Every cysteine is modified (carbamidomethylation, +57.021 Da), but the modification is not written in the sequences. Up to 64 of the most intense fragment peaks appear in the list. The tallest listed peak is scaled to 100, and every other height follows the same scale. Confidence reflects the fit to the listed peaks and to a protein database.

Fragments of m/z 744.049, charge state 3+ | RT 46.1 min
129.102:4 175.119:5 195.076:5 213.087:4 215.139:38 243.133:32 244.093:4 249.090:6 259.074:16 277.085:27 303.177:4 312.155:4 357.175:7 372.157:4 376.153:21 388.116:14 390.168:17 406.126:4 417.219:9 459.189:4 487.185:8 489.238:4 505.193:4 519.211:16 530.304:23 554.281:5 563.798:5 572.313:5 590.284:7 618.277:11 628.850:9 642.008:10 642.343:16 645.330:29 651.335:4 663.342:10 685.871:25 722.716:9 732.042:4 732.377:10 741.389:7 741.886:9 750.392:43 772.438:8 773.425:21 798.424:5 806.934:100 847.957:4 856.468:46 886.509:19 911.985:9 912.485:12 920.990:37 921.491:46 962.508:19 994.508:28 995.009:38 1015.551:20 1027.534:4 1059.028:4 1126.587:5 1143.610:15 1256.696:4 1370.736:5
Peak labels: y1 +R (175.119), y2 +Q (303.177), y3 +N (417.219), y4 +L (530.304), y5 +D (645.330), y6 +K (773.425), y7 +L (886.509), y8 +E (1015.551), y9 +Q (1143.610), y9²⁺ (572.313), y10 +L (1256.696), y10²⁺ (628.850), y11 +N (1370.736), y11²⁺ (685.871), y12²⁺ +E (750.392), y13²⁺ +L (806.934), y14²⁺ +V (856.468), y15²⁺ +E (920.990), y16²⁺ +M[+15.9949] (994.508), y16³⁺ (663.342), y17²⁺ +E (1059.028), b2 +LE (243.133), b3 +M[+15.9949] (390.168), b4 +E (519.211), b5 +V (618.277), y9-NH3 (1126.587), y9-NH3²⁺ (563.798), y12-H2O²⁺ (741.389), y12-NH3²⁺ (741.886), y13-NH3²⁺ (798.424), y14-NH3²⁺ (847.957), y15-H2O²⁺ (911.985), y16-CH4SO²⁺ (962.508), b3-H2O (372.157), b5-CH4SO (554.281), a2 (215.139), a5 (590.284), precursor-CH4SO³⁺ (722.716), int(EN) (244.093), int(EM[+15.9949]-CO) (249.090), int(EM[+15.9949]-H2O) (259.074), int(EM[+15.9949]) (277.085), int(LEN) (357.175), int(M[+15.9949]EV) (376.153), int(EM[+15.9949]E-H2O) (388.116), int(EM[+15.9949]E) (406.126), int(M[+15.9949]EVL) (489.238), int(EM[+15.9949]EV) (505.193), y15-H2O²⁺ M+1 (912.485), y15²⁺ M+1 (921.491), y16²⁺ M+1 (995.009)
Candidate sequences:
  LEM[+15.9949]EVLENLQELKDLNQR 0.99
Formula: C94H160N26O34S
From protein: Splicing factor YJU2 (YJU2, Q9BW85)
Residues whose order the peaks leave open: none

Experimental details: Derived from Homo sapiens. Proteins were cut into peptides with trypsin. Precursors were fragmented using HCD.